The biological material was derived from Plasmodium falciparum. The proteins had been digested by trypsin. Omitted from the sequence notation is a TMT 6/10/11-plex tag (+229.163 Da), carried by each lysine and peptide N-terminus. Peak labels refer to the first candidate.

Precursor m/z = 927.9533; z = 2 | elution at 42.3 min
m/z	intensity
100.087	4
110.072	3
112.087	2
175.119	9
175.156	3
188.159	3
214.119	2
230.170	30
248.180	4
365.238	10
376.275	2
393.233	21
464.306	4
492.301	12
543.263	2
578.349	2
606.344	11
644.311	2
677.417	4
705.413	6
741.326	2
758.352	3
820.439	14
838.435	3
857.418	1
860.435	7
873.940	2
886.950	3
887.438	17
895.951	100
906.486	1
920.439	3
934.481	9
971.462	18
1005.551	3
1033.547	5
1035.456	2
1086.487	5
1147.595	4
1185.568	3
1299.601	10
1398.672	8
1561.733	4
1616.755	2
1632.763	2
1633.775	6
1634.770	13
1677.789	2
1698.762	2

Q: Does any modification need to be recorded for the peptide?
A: Yes - oxidation on M13.

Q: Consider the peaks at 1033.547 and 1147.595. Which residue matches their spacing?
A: Spacing 114.048 -> asparagine (N), residue mass 114.043.

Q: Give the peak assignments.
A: 175.12 [y1 +R], 1035.46 [y9], 393.23 [b1 +Y], 492.30 [b2 +V], 606.34 [b3 +N], 705.41 [b4 +V], 820.44 [b5 +D], 934.48 [b6 +N], 1033.55 [b7 +V], 1147.60 [b8 +N], 543.26 [y5-64], 644.31 [y6-64], 758.35 [y7-64], 857.42 [y8-64], 971.46 [y9-64], 1086.49 [y10-64], 1299.60 [y12-64], 1398.67 [y13-64], 365.24 [a1], 464.31 [a2], 578.35 [a3], 677.42 [a4], 906.49 [a6], 1005.55 [a7], 895.95 [precursor-64^2+], 112.09 [imm(R-17)], 230.17 [tag ion]

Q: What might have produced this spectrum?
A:
- YVNVDNVNTGNNM(ox)R (0.99)

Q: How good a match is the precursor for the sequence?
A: The m/z should be 927.9519 in theory, so the error is +1.5 ppm.

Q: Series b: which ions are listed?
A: b1, b2, b3, b4, b5, b6, b7 and b8.

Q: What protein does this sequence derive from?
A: NOT family protein, putative (PF3D7_1417200, Q8ILS4), residues 2595 to 2608.